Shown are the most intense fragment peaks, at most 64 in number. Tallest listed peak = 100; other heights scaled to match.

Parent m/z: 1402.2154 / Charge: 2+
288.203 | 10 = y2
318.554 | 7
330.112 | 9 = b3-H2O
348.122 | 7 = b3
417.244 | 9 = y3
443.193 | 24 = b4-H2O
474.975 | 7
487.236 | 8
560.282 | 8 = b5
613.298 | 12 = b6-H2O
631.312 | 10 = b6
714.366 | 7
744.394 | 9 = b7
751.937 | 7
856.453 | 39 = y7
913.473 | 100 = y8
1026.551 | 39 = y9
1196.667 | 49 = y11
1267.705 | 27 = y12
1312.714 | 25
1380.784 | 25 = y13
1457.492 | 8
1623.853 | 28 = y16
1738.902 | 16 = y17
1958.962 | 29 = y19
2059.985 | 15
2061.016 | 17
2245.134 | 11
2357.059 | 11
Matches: {"DMTIVALTGYDGGELAGLLGPQDVEIR": "firm, 99%"}
PTMs: none
Chemical formula: C122H199N31O42S
Mass error: +1.9 ppm
Intensity explained: 79%
Organism: Escherichia coli
Observed mass: 2802.416 Da

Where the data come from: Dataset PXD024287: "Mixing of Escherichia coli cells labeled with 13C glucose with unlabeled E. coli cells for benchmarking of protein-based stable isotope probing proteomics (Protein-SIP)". The sample was obtained from Escherichia coli. Protein cleavage by trypsin. Fragmentation was carried out by HCD, with Q Exactive Plus as the instrument.